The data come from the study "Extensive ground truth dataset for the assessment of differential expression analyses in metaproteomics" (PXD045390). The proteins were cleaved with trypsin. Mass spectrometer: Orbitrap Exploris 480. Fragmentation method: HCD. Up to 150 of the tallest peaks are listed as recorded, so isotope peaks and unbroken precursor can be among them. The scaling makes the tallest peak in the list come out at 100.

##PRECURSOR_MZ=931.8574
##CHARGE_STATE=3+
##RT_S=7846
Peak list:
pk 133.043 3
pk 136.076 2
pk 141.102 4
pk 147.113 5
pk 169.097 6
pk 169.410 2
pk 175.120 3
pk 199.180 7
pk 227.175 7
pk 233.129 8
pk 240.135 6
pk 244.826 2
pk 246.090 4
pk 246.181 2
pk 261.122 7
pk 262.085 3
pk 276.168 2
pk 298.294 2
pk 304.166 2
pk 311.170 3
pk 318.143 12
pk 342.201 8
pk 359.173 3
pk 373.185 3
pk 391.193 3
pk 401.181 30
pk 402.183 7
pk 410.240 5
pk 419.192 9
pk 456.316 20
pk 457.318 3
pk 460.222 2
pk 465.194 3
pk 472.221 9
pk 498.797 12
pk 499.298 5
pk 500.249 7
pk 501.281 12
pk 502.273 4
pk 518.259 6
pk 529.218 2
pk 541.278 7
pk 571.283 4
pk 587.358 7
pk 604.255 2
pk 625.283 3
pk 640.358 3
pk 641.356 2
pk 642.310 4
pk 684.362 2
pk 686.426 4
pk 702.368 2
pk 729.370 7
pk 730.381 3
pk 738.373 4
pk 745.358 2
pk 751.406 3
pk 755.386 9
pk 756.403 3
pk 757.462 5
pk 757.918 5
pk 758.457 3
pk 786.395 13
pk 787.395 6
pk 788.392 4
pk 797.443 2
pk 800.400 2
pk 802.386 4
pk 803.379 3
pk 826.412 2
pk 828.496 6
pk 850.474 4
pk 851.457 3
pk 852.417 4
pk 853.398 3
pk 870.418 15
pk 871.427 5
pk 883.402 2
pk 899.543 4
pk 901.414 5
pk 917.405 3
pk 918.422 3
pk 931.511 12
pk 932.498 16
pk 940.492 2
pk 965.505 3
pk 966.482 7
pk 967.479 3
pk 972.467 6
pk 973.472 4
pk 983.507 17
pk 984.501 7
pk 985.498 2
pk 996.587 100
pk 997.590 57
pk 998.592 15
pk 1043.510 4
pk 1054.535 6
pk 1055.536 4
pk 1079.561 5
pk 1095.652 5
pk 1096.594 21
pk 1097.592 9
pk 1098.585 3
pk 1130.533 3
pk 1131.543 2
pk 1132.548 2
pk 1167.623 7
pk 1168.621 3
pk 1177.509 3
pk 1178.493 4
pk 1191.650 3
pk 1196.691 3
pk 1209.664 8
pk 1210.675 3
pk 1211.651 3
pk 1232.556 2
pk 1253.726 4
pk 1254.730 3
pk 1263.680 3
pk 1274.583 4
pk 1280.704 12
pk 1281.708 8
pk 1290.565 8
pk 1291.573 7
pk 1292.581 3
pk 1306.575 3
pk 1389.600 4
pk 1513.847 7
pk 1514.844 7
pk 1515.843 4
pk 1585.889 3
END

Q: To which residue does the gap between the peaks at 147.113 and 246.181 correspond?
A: The match is valine (V): gap 99.068, residue mass 99.068.

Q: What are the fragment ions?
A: y1 +K at 147.113 | y2 +V at 246.181 | y4 +PL at 456.316 | y5 +M at 587.358 | y6 +V at 686.426 | y7 +A at 757.462 | y8 +A at 828.496 | y9 +A at 899.543 | y10 +P at 996.587 | y10 2+ at 498.797 | y11 +V at 1095.652 | y12 +T at 1196.691 | y13 +G at 1253.726 | y15 +PY at 1513.847 | b2 +LI at 227.175 | b3 +D at 342.201 | b6 +LDN at 684.362 | b7 +A at 755.386 | b8 +D at 870.418 | b9 +L at 983.507 | b10 +L at 1096.594 | b11 +I at 1209.664 | b12 +A at 1280.704 | b7-NH3 at 738.373 | b8-H2O at 852.417 | b8-NH3 at 853.398 | b9-H2O at 965.505 | b9-NH3 at 966.482 | b10-NH3 at 1079.561 | b11-H2O at 1191.650 | b12-NH3 at 1263.680 | a2 at 199.180 | int. AP-CO at 141.102 | int. AP at 169.097 | int. PY-CO at 233.129 | int. PAA at 240.135 | int. PY at 261.122 | int. PAAA at 311.170 | int. PYG at 318.143 | int. PAAAV at 410.240 | int. PYGT at 419.192 | int. PYGTV at 518.259 | int. PAAAVM at 541.278 | Y immonium at 136.076 | y4 isotope at 457.318 | y10 2+ isotope at 499.298 | b8 isotope at 871.427 | b9-NH3 isotope at 967.479 | y10 isotope at 997.590 | y10 2nd isotope at 998.592 | b10 isotope at 1097.592 | b11 isotope at 1210.675 | y13 isotope at 1254.730 | b12 isotope at 1281.708 | y15 isotope at 1514.844 | y15 2nd isotope at 1515.843

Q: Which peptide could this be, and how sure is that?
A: {"LIDLDNADLLIAPYGTVPAAAVMPLVK": 0.99}
Likely interfering peptide: NM[Oxidation]ITGAAQMDGAILVC[Carbamidomethyl]SAADGPMPQTR, 3+, precursor 931.43. Ions: y1 at 175.120 | b2 at 262.085 | y2 at 276.168 | y4 at 501.281 | y6 at 729.370 | y7 at 786.395 | y8 at 901.414